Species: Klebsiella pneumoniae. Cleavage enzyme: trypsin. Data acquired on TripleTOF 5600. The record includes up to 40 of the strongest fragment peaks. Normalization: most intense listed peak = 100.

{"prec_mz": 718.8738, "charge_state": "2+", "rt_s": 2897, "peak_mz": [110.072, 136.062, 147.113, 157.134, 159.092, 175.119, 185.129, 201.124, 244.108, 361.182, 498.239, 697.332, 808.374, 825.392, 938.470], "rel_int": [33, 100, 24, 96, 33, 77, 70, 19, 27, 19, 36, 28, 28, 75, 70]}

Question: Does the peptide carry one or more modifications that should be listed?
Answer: No.

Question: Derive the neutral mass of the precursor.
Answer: Result 1435.733 Da; calc: (m/z − 1.00728) × 2.

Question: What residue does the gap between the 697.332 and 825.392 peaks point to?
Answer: A gap of 128.060 fits glutamine (Q), residue mass 128.059.

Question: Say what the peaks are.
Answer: 175.12 [y1], 361.18 [y3], 498.24 [y4], 697.33 [y6], 825.39 [y7], 938.47 [y8], 185.13 [b2], 808.37 [y7-17], 157.13 [a2], 244.11 [internal GW], 110.07 [imm H], 159.09 [imm W]

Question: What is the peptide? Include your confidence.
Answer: {"ALAGWLQQAHADR": "99%"}

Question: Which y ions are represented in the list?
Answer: y1, y3, y4, y6, y7 and y8.

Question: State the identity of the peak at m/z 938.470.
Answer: m/z 938.470 is labelled y8, which refers to the last 8 residues (LQQAHADR), charge 1+.

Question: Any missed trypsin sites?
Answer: No.